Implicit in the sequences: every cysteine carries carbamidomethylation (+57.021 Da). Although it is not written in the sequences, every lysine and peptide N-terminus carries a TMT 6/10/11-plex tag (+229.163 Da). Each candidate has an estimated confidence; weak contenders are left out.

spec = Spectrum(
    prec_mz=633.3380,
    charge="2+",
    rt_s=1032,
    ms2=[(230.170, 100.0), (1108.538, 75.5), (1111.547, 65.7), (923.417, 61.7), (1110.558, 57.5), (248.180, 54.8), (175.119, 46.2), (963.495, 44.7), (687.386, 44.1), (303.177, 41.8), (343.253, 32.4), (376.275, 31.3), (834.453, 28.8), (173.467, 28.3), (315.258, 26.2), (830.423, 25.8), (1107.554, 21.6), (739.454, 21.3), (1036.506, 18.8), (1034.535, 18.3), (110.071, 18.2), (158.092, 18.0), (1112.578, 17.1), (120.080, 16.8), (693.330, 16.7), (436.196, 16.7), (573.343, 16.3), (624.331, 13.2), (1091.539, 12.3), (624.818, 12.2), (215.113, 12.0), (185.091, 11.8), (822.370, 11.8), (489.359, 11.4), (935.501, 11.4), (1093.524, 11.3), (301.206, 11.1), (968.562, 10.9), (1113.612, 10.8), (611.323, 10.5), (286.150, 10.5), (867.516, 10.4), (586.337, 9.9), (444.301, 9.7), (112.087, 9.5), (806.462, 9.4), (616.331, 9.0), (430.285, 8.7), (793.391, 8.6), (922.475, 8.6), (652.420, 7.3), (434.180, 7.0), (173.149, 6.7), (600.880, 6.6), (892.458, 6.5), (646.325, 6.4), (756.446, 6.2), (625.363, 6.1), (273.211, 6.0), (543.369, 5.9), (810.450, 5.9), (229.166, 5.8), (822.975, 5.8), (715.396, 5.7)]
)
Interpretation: ITENFEAGR (very strong)
Modified residues: only the fixed ones
Explained intensity: 47%
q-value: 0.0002
Taxon: Chaetomium thermophilum
Peaks accounted for: 112.087 = immonium R-17 | 120.080 = immonium F | 158.092 = y1-17 | 175.119 = y1 | 215.113 = y2-17 | 230.170 = cleaved tag | 286.150 = y3-17 | 303.177 = y3 | 315.258 = a1 | 343.253 = b1 | 444.301 = b2 | 573.343 = b3 | 624.331 = precursor-18^2 | 624.818 = precursor-17^2 | 687.386 = b4 | 693.330 = y6 | 806.462 = a5 | 822.370 = y7 | 834.453 = b5 | 923.417 = y8 | 935.501 = a6 | 963.495 = b6 | 1034.535 = b7

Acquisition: Species sampled: Thermochaetoides thermophila. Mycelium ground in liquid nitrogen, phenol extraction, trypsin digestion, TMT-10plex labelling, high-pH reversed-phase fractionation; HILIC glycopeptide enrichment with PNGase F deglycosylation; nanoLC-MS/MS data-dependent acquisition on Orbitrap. Sample details: strain: CGMCC 3.17990; material: mycelium; medium: CCM medium; time: 3 days growth; temperature: 30, 50 and 55 °C mixed in one TMT set; fraction: 10. The proteins underwent trypsin digestion. MS instrument: Q Exactive Plus | fragmentation: HCD.